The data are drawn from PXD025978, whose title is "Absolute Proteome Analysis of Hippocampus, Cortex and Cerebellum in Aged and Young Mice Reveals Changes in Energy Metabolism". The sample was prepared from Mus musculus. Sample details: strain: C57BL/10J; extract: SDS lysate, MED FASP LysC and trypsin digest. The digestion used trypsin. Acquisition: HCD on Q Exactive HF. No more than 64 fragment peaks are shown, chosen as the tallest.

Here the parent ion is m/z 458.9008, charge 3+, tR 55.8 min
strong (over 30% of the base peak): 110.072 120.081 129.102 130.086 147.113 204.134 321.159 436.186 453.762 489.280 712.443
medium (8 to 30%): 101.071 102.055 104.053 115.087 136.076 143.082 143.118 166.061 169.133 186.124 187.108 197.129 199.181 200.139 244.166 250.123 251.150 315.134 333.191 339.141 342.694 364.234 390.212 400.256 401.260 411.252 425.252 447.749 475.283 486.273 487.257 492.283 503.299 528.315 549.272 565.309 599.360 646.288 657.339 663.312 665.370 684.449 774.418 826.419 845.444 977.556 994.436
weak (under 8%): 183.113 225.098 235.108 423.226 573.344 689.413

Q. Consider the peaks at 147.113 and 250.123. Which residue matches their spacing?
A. That is a gap of 103.010, so it matches cysteine (C) (residue mass 103.009).

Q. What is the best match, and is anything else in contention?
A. IIHSGGFNLDACK [almost certain]

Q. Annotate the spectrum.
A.
m/z 147.11: y1
m/z 250.12: y2
m/z 321.16: y3
m/z 436.19: y4
m/z 549.27: y5
m/z 663.31: y6
m/z 364.23: b3
m/z 565.31: b6
m/z 826.42: b8
m/z 129.10: y1-H2O
m/z 130.09: y1-NH3
m/z 646.29: y6-NH3
m/z 994.44: y10-NH3
m/z 199.18: a2
m/z 225.10: int HS
m/z 251.15: int IH
m/z 339.14: int HSGG
m/z 110.07: Imm-H
m/z 120.08: Imm-F

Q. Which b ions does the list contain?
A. b3, b6 and b8.

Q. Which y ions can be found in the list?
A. y1, y2, y3, y4, y5 and y6.

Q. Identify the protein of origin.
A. Guanine nucleotide-binding protein G(z) subunit alpha (Gnaz, O70443), residues 55 to 67.